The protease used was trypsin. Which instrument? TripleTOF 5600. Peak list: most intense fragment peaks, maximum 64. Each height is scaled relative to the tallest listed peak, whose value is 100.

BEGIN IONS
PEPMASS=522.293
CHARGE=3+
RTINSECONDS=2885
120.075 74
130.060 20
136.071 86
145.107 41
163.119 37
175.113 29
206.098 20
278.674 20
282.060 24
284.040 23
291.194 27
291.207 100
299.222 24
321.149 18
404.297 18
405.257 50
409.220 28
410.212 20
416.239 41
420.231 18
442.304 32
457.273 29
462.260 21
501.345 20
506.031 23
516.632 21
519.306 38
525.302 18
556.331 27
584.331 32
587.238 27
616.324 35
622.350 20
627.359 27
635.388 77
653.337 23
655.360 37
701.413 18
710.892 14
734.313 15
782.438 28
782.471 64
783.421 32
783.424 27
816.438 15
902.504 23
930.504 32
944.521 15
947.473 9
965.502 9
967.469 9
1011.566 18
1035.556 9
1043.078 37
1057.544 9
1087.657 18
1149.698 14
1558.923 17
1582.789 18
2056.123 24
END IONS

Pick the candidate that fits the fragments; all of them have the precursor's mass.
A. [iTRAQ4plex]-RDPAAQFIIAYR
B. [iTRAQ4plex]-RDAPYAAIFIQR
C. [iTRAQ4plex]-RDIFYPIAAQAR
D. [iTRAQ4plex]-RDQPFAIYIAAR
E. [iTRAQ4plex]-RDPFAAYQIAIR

It is A, [iTRAQ4plex]-RDPAAQFIIAYR. How many b and y ions match? 8 for A, 2 for B, 3 for C, 1 for D and 2 for E.

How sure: 99%
Annotation: y3 409.220, y5 635.388, y6 782.471, b2 416.239, b4 584.331, b5 655.360, b6 783.424, b7 930.504, y9-NH3 1035.556, a4 556.331, a7 902.504